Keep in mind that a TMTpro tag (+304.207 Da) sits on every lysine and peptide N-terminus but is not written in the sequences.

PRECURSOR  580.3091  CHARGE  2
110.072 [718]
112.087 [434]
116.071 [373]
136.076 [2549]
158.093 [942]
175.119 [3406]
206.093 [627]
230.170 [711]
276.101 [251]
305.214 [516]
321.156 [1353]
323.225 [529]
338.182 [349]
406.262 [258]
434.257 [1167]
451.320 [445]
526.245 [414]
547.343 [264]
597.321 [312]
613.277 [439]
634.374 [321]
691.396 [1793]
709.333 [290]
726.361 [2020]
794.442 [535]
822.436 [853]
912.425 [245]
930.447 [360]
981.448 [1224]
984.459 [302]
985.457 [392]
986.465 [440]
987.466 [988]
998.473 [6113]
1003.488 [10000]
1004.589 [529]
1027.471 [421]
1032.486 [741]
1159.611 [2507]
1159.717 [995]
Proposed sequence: ELSGMYR
Confidence in the match: confident
PTMs: only the fixed ones
Elemental formula: C44[13C]7H83N11[15N]2O15S
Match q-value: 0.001
Measured neutral mass: 1158.604 Da
Explained peaks: 175.119 = y1+, 136.076 = imm(Y), 1159.611 = p+, 726.361 = y6+, 691.396 = b4+, 321.156 = y2-NH3+, 434.257 = b1+, 158.093 = y1-NH3+, 822.436 = b5+, 794.442 = a5+, 305.214 = whole tag, 613.277 = y5+, 112.087 = imm(R-NH3), 526.245 = y4+, 338.182 = y2+, 634.374 = b3+, 709.333 = y6-NH3+, 547.343 = b2+, 406.262 = a1+, 276.101 = internal-SGM

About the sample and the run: Sample organism: Homo sapiens. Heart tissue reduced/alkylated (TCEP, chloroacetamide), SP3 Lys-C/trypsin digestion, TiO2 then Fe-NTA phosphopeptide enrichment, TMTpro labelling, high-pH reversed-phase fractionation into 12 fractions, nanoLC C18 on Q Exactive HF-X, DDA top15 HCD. Cleaved with trypsin. Instrument: Q Exactive HF-X. These are deconvoluted peaks, so an ion of higher charge, the precursor included, can appear at its 1+ m/z.